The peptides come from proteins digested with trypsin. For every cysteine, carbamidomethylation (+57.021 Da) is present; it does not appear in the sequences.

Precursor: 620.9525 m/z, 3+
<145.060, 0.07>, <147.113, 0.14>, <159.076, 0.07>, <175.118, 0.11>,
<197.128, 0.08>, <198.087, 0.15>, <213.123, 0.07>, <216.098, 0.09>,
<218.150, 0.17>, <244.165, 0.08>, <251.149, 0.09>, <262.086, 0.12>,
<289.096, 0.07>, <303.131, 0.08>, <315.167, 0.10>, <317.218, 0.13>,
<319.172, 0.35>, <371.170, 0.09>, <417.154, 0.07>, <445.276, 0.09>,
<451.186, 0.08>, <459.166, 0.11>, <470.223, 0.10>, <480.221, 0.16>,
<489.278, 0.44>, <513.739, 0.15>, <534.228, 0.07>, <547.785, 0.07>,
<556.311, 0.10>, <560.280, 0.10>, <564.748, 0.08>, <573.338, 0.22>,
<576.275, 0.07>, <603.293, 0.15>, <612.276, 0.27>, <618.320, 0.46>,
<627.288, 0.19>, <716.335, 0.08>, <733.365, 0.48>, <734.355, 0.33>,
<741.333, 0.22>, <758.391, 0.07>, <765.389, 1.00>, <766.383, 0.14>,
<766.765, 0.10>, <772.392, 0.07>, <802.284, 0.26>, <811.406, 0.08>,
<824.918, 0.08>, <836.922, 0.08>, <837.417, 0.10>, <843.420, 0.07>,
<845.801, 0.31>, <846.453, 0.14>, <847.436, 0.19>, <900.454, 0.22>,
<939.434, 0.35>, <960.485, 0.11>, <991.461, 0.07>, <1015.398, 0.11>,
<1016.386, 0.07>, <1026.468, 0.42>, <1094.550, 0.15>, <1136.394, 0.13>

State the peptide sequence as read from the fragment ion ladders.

Precursor record: m/z 620.9525 | charge 3+ | neutral mass 1859.836 Da.

With water plus a proton (19.018) as the starting point, the y ladder from the C-terminus reads:
y1 147.113: +128.095 = K
y2 218.150: +71.037 = A
y3 317.218: +99.068 = V
y4 445.276: +128.058 = Q
y5 573.338: +128.062 = Q
y6 733.365: +160.027 = C(+57.02)
y7 846.453: +113.088 = L/I
y8 960.485: +114.032 = N
How far from the last y ion to MH+? 900.36 = residues not identified by this step

For the b series, read from the N-terminus and start from a proton (1.007):
b2 251.149: +250.142 = possibly H + L/I (order not shown)
b4 480.221: +229.072 = possibly D + N (order not shown)
b5 627.288: +147.067 = F
b6 741.333: +114.045 = N
b8 1015.398: +274.065 = possibly C(+57.02) + N (order not shown)

From b 741.333, y 960.485 and the neutral mass: 160.03 = C(+57.02)

These steps get as far as {250.142}{229.072}FNCNLCQQVAK, leaving the gaps open. Each L may be isoleucine.

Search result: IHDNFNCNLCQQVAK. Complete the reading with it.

IH accounts for the 250.142 gap (calc. 250.143).
DN accounts for the 229.072 gap (calc. 229.070).
Its calculated mass is 1859.841 Da, and the precursor gives 1859.836.

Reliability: 0.99
Labelled peaks:
- 147.113: y1 +K
- 218.150: y2 +A
- 317.218: y3 +V
- 445.276: y4 +Q
- 573.338: y5 +Q
- 733.365: y6 +C
- 846.453: y7 +L
- 960.485: y8 +N
- 251.149: b2 +IH
- 480.221: b4 +DN
- 627.288: b5 +F
- 741.333: b6 +N
- 371.170: b6(2+)
- 451.186: b7(2+) +C
- 1015.398: b8 +N
- 564.748: b9(2+) +L
- 556.311: y5-17
- 716.335: y6-17
- 417.154: internal CQQ